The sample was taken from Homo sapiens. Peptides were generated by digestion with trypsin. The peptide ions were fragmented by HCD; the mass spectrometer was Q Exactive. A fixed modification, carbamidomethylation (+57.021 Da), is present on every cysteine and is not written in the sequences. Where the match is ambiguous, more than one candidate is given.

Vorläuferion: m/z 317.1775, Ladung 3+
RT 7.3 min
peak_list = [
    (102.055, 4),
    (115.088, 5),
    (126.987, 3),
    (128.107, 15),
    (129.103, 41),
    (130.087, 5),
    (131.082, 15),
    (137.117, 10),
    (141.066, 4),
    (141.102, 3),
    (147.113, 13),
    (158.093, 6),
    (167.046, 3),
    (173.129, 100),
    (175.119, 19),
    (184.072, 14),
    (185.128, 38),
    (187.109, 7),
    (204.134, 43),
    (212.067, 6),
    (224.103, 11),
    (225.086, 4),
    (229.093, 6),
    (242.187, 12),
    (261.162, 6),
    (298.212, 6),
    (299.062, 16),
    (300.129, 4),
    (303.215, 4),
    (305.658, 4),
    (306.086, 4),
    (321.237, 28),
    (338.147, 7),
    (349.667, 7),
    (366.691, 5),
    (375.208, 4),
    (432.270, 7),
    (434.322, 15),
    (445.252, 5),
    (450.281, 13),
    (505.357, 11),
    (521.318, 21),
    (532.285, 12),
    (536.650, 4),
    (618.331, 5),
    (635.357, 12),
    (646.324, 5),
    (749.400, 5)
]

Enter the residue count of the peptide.
The peptide is 8 residues long.

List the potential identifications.
SINNAEK[+8.0142]R[+10.0083]
Estimated probability: 99%
Competing matches: -

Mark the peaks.
y1 at 185.128, y2 at 321.237, y3 at 450.281, y4 at 521.318, y4^2 at 261.162, y5 at 635.357, y6 at 749.400, y6^2 at 375.208, y3-H2O at 432.270, y5-NH3 at 618.331, y6-NH3^2 at 366.691, a2 at 173.129, internal-NN at 229.093, internal-NNA at 300.129, immonium E at 102.055

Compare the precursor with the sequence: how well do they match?
From the calculated m/z, 317.1775, an error of -0.1 ppm follows.